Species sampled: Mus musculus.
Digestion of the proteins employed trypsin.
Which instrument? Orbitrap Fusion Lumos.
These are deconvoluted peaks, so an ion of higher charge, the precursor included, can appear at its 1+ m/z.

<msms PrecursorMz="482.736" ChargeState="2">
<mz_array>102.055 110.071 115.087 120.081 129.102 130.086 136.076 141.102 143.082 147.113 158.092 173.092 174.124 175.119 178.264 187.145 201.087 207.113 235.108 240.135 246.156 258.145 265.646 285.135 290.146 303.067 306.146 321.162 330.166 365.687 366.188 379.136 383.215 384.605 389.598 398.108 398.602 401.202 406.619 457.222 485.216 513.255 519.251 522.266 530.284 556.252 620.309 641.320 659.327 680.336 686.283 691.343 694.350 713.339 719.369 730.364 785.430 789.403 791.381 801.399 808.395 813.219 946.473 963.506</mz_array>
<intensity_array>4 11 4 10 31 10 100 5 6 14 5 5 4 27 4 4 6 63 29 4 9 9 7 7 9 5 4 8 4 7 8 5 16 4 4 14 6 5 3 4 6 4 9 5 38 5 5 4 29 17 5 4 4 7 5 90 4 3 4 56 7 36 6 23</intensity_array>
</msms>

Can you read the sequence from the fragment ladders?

Taking the precursor at m/z 482.736 with its charge of 2+, we get a neutral mass of 963.457 Da.

y ladder, starting at 19.018 for water plus a proton, read from the C-terminus:
y1 175.119: +156.101 = R
y2 246.156: +71.037 = A
y3 383.215: +137.059 = H
y4 530.284: +147.069 = F
y5 659.327: +129.043 = E
y6 730.364: +71.037 = A
y7 801.399: +71.035 = A
What is left from the last y ion to MH+: 163.07 = Y

The b series goes from the N-terminus, and its starting value is a proton (1.007):
b2 235.108: +234.101 = a gap that could be A + Y, or F + S, or H + P
b3 306.146: +71.038 = A

Assigned peptide YAAEFHAR, theoretical mass 963.456 Da.

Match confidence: 0.99
Peak identities: 136.076 (imm. Y), 730.364 (y6), 207.113 (a2), 801.399 (y7), 530.284 (y4), 659.327 (y5), 235.108 (b2), 175.119 (y1), 383.215 (y3), 110.071 (imm. H), 120.081 (imm. F), 246.156 (y2), 321.162 (y5-H2O++), 366.188 (y3-NH3), 365.687 (y6++), 713.339 (y6-NH3), 265.646 (y4++), 285.135 (int FH), 485.216 (int AEFH), 143.082 (int AA), 201.087 (int AE), 158.092 (y1-NH3), 173.092 (int AE-CO), 401.202 (y7++), 306.146 (b3), 330.166 (y5++), 115.087 (int AA-CO), 102.055 (imm. E), 513.255 (y4-NH3), 641.320 (y5-H2O)